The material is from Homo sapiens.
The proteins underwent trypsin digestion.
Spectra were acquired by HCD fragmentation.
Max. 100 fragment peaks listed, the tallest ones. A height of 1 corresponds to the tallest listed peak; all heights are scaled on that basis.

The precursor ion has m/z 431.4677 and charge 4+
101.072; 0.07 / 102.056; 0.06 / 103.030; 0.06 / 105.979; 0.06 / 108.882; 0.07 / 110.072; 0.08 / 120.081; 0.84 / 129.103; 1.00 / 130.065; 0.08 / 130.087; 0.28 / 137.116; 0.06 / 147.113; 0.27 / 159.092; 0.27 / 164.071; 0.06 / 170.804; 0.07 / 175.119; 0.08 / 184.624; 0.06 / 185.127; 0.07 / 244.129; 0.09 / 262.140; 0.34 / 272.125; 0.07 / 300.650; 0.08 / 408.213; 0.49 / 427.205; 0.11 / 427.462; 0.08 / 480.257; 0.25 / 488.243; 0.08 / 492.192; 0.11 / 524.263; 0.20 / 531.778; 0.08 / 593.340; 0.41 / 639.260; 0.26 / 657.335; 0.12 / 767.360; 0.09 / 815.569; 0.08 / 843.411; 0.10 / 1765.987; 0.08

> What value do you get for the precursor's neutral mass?
The calculation (m/z − 1.00728) × 4 returns 1721.842 Da.

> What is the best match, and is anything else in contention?
RKQDEWIKFDDDK, 99%

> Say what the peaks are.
{"147.11": "y1", "262.14": "y2", "492.19": "y4", "639.26": "y5", "767.36": "y6", "657.34": "b5", "843.41": "b6", "129.10": "y1-H2O", "130.09": "y1-NH3", "244.13": "y2-H2O", "427.21": "precursor-NH3++++", "101.07": "immonium Q", "102.06": "immonium E", "120.08": "immonium F", "159.09": "immonium W"}